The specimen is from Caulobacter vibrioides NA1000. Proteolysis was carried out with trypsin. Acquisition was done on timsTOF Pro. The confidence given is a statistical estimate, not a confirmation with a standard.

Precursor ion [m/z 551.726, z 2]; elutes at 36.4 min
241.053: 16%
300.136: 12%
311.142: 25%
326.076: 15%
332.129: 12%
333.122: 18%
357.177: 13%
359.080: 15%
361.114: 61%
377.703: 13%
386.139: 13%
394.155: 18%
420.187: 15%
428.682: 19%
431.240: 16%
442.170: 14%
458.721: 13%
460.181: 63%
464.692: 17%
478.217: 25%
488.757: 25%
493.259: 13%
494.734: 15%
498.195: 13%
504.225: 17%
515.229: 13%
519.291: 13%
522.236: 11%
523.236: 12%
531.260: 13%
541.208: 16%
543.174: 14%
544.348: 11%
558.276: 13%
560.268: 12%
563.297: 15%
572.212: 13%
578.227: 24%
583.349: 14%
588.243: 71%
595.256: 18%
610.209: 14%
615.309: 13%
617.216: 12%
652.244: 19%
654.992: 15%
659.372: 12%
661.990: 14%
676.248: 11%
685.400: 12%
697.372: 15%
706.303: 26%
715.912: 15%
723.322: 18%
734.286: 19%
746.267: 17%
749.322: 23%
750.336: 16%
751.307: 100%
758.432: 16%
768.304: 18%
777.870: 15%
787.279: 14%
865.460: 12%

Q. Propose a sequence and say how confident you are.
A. NDMVQYFGE
Posterior probability: 85%
Runners-up: none of these (prob. 15%)

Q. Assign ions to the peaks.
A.
- a3, 333.122
- b3, 361.114
- b4-H2O, 442.170
- b4, 460.181
- internal-MVQY, 522.236
- b5, 588.243
- b6-NH3, 734.286
- b6, 751.307

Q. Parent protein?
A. 5-methyltetrahydropteroyltriglutamate--homocysteine methyltransferase (metE, Q9AAW1), residues 512 to 520.